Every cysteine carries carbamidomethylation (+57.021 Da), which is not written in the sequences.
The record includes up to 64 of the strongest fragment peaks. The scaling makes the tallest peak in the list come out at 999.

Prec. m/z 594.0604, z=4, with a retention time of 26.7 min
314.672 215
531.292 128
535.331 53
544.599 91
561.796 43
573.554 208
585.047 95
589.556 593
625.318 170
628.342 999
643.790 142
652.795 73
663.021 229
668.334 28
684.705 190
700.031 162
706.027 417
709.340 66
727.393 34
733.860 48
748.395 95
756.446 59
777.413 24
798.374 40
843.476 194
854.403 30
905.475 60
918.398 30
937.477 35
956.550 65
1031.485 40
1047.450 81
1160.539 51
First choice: EKEIEM[Oxidation]QREDLLSKPENIR [0.99]
Molecular formula: C99H169N29O36S
Monoisotopic mass: 2372.2006 Da
Precursor mass error: +5.0 ppm
Order not shown by the fragments: E5-D10, E16-R19
Interpreted peaks: 531.292 (y(4)), 628.342 (y(5) +P), 314.672 (y(5)^2), 756.446 (y(6) +K), 843.476 (y(7) +S), 956.550 (y(8) +L), 535.331 (y(9)^2 +L), 937.477 (y(15)^2), 625.318 (y(15)^3), 663.021 (y(16)^3 +I), 706.027 (y(17)^3 +E), 561.796 (y(18)^4 +K), 652.795 (b(10)^2), 709.340 (b(11)^2 +L), 905.475 (y(15)-CH4SO^2), 643.790 (b(10)-H2O^2), 589.556 (p-H2O^4)

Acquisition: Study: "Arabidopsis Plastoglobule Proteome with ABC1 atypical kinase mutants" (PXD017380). The sample was obtained from Arabidopsis thaliana. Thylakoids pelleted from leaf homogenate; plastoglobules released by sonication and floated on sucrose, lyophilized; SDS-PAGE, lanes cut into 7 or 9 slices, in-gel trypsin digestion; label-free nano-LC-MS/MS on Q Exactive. Proteolysis was carried out with trypsin. Instrument = Q Exactive.